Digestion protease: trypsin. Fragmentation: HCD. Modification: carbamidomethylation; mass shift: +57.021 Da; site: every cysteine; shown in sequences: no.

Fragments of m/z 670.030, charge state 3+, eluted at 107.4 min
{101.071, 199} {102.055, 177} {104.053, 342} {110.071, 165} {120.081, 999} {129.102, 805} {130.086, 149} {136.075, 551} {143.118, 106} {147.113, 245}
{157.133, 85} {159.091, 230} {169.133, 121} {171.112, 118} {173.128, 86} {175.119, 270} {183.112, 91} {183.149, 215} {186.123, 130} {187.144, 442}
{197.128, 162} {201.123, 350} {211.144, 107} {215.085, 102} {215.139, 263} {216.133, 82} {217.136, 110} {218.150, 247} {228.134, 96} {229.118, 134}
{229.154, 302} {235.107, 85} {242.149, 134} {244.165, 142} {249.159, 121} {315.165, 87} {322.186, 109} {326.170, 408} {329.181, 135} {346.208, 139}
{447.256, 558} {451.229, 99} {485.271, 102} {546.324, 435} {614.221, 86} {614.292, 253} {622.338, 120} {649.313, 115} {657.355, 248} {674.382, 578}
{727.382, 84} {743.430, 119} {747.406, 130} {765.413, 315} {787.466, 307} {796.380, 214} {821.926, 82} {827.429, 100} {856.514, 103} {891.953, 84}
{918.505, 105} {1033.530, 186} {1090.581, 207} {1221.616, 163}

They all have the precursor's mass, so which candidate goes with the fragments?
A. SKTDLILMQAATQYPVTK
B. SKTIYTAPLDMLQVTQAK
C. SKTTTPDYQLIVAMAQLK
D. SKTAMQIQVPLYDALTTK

Choice B, SKTIYTAPLDMLQVTQAK. Matches among the b and y ions: 2 for A, 14 for B, 2 for C and 2 for D.

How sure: 99%
What each peak is: y1-H2O 129.102, y6 674.382, y4 447.256, imm Y 136.075, int TI-CO 187.144, y5 546.324, int PLD 326.170, y2-NH3 201.123, imm M 104.053, b7 765.413, y7 787.466, int TI 215.139, y6-NH3 657.355, y2 218.150, y1 147.113, int PL-CO 183.149, b10 1090.581, imm Q 101.071, y9 1033.530, b11 1221.616, int TI-H2O 197.128, y1-NH3 130.086, y3 346.208, y3-NH3 329.181, int LD 229.118, int LQ 242.149, b7-H2O 747.406, y11^2 622.338, int PL 211.144, y8 918.505, int QV 228.134, b2 216.133